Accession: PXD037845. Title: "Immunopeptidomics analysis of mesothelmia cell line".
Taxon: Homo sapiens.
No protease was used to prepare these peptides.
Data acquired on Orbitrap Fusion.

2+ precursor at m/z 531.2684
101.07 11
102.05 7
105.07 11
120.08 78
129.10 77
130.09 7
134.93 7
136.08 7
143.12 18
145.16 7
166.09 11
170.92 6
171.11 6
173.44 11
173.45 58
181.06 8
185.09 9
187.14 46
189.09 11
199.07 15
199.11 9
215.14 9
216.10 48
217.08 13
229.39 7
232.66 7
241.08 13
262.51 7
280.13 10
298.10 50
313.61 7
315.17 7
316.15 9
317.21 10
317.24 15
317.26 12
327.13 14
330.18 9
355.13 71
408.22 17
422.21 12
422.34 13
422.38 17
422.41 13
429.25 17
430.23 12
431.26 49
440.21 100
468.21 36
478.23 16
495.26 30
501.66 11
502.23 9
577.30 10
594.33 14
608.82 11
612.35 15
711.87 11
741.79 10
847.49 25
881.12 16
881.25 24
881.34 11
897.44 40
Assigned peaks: y1+ +F = 166.09, y2+ +N = 280.13, y3+ +K = 408.22, y4+ +S = 495.26, y5+ +V = 594.33, b2+ +[-17.0265]-QE = 241.08, b3+ +G = 298.10, b4+ +G = 355.13, b5+ +I = 468.21, y4-NH3+ = 478.23, y5-NH3+ = 577.30, b9-NH3++ = 440.21, a4+ = 327.13, int(SKN) = 330.18, int(VSKN) = 429.25, immonium Q = 101.07, immonium E = 102.05, immonium F = 120.08
Best candidate: [-17.0265]-QEGGIVSKNF
Reliability: confident, 99%
Modified residues: cyclisation to pyroglutamate on the N-terminus; Monoisotopic mass: 1060.5189 Da; Error: +3.1 ppm; Share of listed intensity explained: 40%; Bonds covered: 8 of 9; Species: Homo sapiens; Order not fixed by the main ion series: Q1-E2